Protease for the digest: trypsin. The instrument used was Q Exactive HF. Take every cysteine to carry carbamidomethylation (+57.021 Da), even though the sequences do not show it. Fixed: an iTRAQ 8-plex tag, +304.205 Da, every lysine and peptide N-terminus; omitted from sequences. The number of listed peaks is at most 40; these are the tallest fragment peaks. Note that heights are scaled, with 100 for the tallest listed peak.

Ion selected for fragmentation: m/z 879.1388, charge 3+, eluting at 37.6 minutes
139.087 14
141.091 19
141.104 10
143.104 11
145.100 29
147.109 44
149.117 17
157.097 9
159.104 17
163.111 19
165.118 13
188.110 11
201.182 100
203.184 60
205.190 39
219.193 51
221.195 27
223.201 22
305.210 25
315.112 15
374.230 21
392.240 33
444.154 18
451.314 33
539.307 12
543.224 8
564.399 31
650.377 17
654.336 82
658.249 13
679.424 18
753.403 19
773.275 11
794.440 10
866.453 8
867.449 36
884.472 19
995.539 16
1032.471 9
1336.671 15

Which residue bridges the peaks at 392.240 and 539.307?
Gap 147.067: phenylalanine (F), residue mass 147.068.

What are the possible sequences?
SFDVNKPGCEVDDLK
Confidence in the match: 0.99
Close rivals: nothing close

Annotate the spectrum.
451.314: y1
564.399: y2
679.424: y3
794.440: y4
1336.671: y9
392.240: b1
539.307: b2
654.336: b3
753.403: b4
867.449: b5
650.377: b6++
315.112: internal PGC
444.154: internal PGCE
658.249: internal PGCEVD
305.210: intact tag

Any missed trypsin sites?
Missed cleavages: none.

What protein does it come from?
Eukaryotic translation initiation factor 2 subunit 3 (EIF2S3B, A0A452DQ55), residues 261 to 275.

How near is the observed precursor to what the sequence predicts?
The m/z calculates to 879.1437, so the error is -5.5 ppm.

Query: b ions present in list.
b1, b2, b3, b4, b5 and b6.